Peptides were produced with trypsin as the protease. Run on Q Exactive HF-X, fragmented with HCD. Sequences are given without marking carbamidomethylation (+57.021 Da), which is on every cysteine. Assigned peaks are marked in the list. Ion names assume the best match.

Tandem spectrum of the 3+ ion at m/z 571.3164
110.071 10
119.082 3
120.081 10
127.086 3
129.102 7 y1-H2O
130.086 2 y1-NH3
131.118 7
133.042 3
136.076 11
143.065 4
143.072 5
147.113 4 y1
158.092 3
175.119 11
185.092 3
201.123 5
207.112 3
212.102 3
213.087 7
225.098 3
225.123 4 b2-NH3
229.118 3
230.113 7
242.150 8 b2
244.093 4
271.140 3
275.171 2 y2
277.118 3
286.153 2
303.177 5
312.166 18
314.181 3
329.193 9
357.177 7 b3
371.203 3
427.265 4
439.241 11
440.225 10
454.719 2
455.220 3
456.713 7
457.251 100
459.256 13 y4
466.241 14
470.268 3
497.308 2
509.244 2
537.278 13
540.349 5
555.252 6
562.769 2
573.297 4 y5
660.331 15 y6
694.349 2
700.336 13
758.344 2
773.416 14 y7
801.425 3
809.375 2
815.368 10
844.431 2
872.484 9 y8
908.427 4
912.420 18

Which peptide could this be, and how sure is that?
LQDLAGK(gg)VLSNPSQK
Reliability: near certain
Runners-up: none

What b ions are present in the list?
b2 and b3.

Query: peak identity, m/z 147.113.
What appears at m/z 147.113 is y1, namely the last residue (K), charge 1+.

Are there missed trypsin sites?
The peptide contains none.